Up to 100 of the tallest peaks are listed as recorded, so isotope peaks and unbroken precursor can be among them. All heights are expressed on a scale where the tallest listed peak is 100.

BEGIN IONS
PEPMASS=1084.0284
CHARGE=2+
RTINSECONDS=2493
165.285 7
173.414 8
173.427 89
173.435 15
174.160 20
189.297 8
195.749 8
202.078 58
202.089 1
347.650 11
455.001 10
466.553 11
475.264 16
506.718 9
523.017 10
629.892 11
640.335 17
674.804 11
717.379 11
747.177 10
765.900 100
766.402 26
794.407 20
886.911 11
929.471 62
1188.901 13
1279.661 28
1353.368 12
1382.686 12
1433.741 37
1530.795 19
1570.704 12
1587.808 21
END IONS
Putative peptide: MVDSFGPPGPPGVPEIDNVSR
Chance of being right: 0.90
Modified residues: none; Mass error: +0.3 ppm; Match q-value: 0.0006; From protein: Titin (LOC106582275, A0A1S3NZ45); Measured neutral mass: 2166.042 Da; Order taken from the database: M1-F5, P8-G9, P10-V13, P14-D17, N18-R21
Assignments:
y15++	765.900
y8	929.471
y14	1433.741
y12	1279.661
y15++ isotope	766.402
y16	1587.808
y16++	794.407
y15	1530.795
y12++	640.335
y4	475.264
y14++	717.379

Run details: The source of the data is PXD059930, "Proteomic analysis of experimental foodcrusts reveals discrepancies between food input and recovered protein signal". Salmon, beef fat and beetroot were mixed in 20% steps (21 mixtures), cooked repeatedly in ceramic vessels and the charred foodcrust was sampled after the 1st, 5th and 9th cooking and after 52 days of burial. Proteomics tested how well the recovered proteins reflect the food input. This deposit holds a few food reference runs and a foodcrust run. The digesting enzyme was trypsin. Instrument and fragmentation method: Orbitrap Fusion, HCD.